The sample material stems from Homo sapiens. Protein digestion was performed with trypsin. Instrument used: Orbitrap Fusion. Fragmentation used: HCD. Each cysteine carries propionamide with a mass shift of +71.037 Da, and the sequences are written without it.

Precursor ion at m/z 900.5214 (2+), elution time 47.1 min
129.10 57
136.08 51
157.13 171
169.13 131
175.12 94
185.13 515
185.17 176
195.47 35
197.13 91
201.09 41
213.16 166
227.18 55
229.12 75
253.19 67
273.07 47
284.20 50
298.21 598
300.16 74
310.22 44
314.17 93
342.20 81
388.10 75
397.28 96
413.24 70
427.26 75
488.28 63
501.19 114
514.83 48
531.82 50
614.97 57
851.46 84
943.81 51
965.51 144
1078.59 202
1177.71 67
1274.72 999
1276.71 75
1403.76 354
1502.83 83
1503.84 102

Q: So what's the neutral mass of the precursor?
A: 1799.028 Da, where the mass equals 2 times (m/z − 1.00728).

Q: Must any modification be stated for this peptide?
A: No reportable modification.

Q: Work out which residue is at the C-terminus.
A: Arginine, written R.

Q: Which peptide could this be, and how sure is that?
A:
* ALLVEPVINSYLLAER, 0.99

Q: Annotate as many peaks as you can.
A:
- y1, 175.12
- y4, 488.28
- y7, 851.46
- y8, 965.51
- y9, 1078.59
- y11, 1274.72
- y12, 1403.76
- y13, 1502.83
- b2, 185.13
- b3, 298.21
- b4, 397.28
- a2, 157.13
- int(PV-CO), 169.13
- int(LV-CO), 185.17
- int(PV), 197.13
- int(AE), 201.09
- int(LV), 213.16
- int(LL), 227.18
- int(VE), 229.12
- int(PVI), 310.22
- int(LAE), 314.17
- int(LVE), 342.20
- int(LLAE), 427.26
- imm Y, 136.08

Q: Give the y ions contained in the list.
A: y1, y4, y7, y8, y9, y11, y12 and y13.

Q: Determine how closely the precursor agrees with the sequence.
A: The m/z should be 900.5169 in theory, so the error is +5.0 ppm.

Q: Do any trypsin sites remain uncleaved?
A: The peptide contains none.

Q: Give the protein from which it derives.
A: Protein-glutamine gamma-glutamyltransferase 2 (TGM2, P21980), residues 565 to 580.